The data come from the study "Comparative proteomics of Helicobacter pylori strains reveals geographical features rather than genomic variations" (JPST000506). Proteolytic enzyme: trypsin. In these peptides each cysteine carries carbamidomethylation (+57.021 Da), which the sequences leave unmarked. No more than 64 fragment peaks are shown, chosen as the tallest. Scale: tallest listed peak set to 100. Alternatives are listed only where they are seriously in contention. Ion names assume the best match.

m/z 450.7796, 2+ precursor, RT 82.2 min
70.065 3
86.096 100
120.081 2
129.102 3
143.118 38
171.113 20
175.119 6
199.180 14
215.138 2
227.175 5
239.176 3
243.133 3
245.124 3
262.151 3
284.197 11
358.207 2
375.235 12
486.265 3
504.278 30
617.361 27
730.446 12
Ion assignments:
mz,ion
86.10,Imm-L/I
143.12,a(2)
171.11,b(2)
175.12,y(1)
199.18,int(LL-CO)
215.14,int(LE-CO)
227.18,int(LL)
243.13,int(LE)
245.12,y(2)-NH3
262.15,y(2)
284.20,b(3)
358.21,y(3)-NH3
375.24,y(3)
486.27,y(4)-H2O
504.28,y(4)
617.36,y(5)
730.45,y(6)
Putative peptide: GLLLELSR 99%
Mods: none | Formula: C40H73N11O12 | Monoisotopic mass: 899.5440 Da | Bond coverage: 6 of 7 | Source protein: Transcription termination/antitermination protein NusA (nusA, P55977) | Location: 195-202 | Taxon: Helicobacter pylori | Neutral mass: 899.545 Da | Stretches of unproven order: G1-L2